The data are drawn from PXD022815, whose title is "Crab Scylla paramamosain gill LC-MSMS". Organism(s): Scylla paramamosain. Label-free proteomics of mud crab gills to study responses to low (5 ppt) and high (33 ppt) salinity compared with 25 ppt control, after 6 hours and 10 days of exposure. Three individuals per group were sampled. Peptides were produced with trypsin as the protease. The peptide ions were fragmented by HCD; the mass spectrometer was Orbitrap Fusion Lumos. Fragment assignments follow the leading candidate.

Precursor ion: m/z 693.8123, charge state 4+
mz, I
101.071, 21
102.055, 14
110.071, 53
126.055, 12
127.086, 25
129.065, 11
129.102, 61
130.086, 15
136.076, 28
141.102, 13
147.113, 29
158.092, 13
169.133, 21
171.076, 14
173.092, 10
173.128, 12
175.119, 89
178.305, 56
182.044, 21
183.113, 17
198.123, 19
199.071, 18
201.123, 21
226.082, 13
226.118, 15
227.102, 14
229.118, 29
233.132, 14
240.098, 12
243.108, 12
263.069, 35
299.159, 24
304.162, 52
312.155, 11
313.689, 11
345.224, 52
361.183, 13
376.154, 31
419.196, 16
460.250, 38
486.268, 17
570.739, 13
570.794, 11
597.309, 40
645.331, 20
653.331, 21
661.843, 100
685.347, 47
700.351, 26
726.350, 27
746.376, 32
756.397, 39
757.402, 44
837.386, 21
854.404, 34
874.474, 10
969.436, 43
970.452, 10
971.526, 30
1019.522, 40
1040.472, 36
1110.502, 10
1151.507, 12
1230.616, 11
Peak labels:
101.07 → imm(Q)
102.06 → imm(E)
110.07 → imm(H)
158.09 → y_1-NH3
175.12 → y_1
201.12 → a_2
229.12 → b_2
299.16 → y_5²⁺
312.16 → b_3-CH4SO
345.22 → y_3
376.15 → b_3
419.20 → y_7-NH3²⁺
460.25 → y_4
597.31 → y_5
726.35 → y_6
837.39 → y_7-NH3
854.40 → y_7
969.44 → y_8
1040.47 → y_9
1151.51 → y_10-NH3
Best hit: LDM(+15.99)LEQSRPEM(+15.99)QNQADQEHDAVR
Reliability: 0.99
Chemical formula: C110H178N36O44S2 | Calculated mass: 2771.2239 Da | Precursor error: -1.4 ppm | Intensity explained: 37% | Cleavages seen: 10 of 22 | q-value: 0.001 | Protein: C-type lectin domain-containing protein (O3P69_020344, A0AAW0TM25) | Protein's organism: Scylla paramamosain | Neutral mass: 2771.220 Da